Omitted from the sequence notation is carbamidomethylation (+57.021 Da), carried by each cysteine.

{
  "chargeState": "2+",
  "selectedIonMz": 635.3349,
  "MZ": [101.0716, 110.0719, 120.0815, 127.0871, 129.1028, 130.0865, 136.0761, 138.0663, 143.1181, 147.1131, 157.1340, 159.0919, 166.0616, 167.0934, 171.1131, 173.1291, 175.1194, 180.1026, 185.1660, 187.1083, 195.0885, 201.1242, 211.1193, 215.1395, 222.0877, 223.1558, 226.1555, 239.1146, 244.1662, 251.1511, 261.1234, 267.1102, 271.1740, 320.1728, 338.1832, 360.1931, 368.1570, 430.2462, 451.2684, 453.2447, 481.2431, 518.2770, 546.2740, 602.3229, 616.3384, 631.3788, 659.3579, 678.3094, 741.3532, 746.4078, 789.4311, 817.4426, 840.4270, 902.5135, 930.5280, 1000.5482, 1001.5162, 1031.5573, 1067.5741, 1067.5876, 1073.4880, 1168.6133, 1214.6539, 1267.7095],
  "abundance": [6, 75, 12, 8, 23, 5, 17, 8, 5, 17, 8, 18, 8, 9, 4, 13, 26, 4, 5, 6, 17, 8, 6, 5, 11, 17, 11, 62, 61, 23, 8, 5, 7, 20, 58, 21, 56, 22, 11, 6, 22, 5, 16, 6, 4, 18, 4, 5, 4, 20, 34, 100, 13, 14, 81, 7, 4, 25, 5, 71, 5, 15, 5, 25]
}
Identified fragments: imm(H) 110.07, b2 239.11, y2 244.17, y5-NH3(2+) 338.18, b3 368.16, y6 789.43, y8 1031.56, y1-H2O 129.10, b4 481.24, y3 430.25, internal-PYV 360.19, imm(W) 159.09, imm(Y) 136.08, y1 147.11, internal-PYVW 546.27, y9 1168.61, y7 902.51, b7 840.43, y2-H2O 226.16, internal-PY 261.12, a4 453.24, a2 211.12, y1-NH3 130.09, internal-HE 267.11, b6 741.35
Possible peptides:
#1 THEIPYVWPK (confident)
Molecular formula: C62H88N14O15
Monoisotopic mass: 1268.6554 Da
Explained intensity: 50%
Bonds covered: 8 of 9
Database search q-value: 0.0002
Measured neutral mass: 1268.655 Da
Residues whose order the peaks leave open: P5-Y6

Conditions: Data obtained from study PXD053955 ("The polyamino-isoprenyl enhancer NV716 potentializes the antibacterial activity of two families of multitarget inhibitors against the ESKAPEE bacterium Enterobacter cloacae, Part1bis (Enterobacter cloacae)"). Taxonomy: Enterobacter cloacae. Conditions of this sample: strain: ATCC 23355; material: cell lysate; extract: streptavidin enrichment of click-labelled proteins. Digested with trypsin. The instrument was Q Exactive Plus. Note that fragments of known charge are reported as if singly charged.